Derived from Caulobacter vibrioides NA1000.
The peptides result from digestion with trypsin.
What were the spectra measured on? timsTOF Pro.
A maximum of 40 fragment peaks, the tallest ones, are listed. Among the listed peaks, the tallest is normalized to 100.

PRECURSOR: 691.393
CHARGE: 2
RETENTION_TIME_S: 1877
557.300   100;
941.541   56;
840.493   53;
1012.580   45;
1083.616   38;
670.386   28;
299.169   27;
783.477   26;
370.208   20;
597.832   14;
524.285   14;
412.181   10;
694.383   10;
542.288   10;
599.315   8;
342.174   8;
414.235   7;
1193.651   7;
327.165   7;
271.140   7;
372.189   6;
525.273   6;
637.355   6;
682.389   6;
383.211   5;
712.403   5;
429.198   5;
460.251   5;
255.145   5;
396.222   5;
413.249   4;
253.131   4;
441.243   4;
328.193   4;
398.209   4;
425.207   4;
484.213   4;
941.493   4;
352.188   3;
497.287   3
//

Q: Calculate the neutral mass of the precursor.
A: 1380.771 Da, i.e. (m/z − 1.00728) × 2.

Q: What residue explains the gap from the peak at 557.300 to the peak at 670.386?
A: The gap is 113.086, which matches leucine or isoleucine (L/I), residue mass 113.084.

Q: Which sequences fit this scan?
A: AVQAATGLLPSTPR (prob. 0.99)

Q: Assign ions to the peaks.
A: 255.15 -> y2-NH3, 271.14 -> int QAA, 299.17 -> b3, 370.21 -> b4, 372.19 -> int QAAT, 413.25 -> a5, 441.24 -> b5, 460.25 -> y4, 524.29 -> b6-H2O, 525.27 -> b6-NH3, 542.29 -> b6, 557.30 -> y5, 597.83 -> y12-NH3 2+, 599.32 -> b7, 670.39 -> y6, 682.39 -> precursor-H2O 2+, 694.38 -> b8-H2O, 712.40 -> b8, 783.48 -> y7, 840.49 -> y8, 941.54 -> y9, 1012.58 -> y10, 1083.62 -> y11, 1193.65 -> y12-H2O

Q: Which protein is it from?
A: Threonine synthase (CCNA_03510, A0A0H3CCG0), residues 419 to 432.

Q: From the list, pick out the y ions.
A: y4, y5, y6, y7, y8, y9, y10 and y11.

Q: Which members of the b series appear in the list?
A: b3, b4, b5, b6, b7 and b8.

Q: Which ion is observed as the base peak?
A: Ion: y5. m/z: 557.300. Corresponds to the last 5 residues (PSTPR), charge 1+.